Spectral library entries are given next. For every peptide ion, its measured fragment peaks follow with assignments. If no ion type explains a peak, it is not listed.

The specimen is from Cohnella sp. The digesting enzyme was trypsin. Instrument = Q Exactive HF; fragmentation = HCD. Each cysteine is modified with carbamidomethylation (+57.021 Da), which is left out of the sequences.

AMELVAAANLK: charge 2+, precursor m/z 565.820
102.056 : 40 [Imm-E]
129.103 : 60 [y(1)-H2O+]
130.087 : 24 [y(1)-NH3+]
147.113 : 43 [y(1)+]
175.091 : 100 [a(2)+]
203.085 : 81 [b(2)+]
332.127 : 71 [b(3)+]
374.241 : 14 [y(3)+]
445.211 : 20 [b(4)+]
445.278 : 23 [y(4)+]
516.318 : 34 [y(5)+]
587.353 : 93 [y(6)+]
686.418 : 66 [y(7)+]
799.507 : 36 [y(8)+]
928.547 : 40 [y(9)+]
Certainty: 0.99

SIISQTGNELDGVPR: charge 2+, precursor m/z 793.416
101.071 : 16 [Imm-Q]
173.129 : 57 [a(2)+]
175.120 : 14 [y(1)+]
201.124 : 100 [b(2)+]
216.098 : 11 [int(SQ)]
272.172 : 95 [y(2)+]
314.208 : 30 [b(3)+]
401.241 : 8 [b(4)+]
428.263 : 41 [y(4)+]
543.289 : 18 [y(5)+]
584.294 : 6 [y(11)-H2O++]
593.294 : 7 [y(11)++]
656.371 : 19 [y(6)+]
684.351 : 13 [y(13)-H2O++]
785.410 : 12 [y(7)+]
899.457 : 8 [y(8)+]
956.479 : 56 [y(9)+]
1057.528 : 72 [y(10)+]
1168.554 : 7 [y(11)-NH3+]
1185.586 : 19 [y(11)+]
1255.582 : 12 [y(12)-NH3+]
1272.616 : 62 [y(12)+]
1385.693 : 11 [y(13)+]
Certainty: 0.99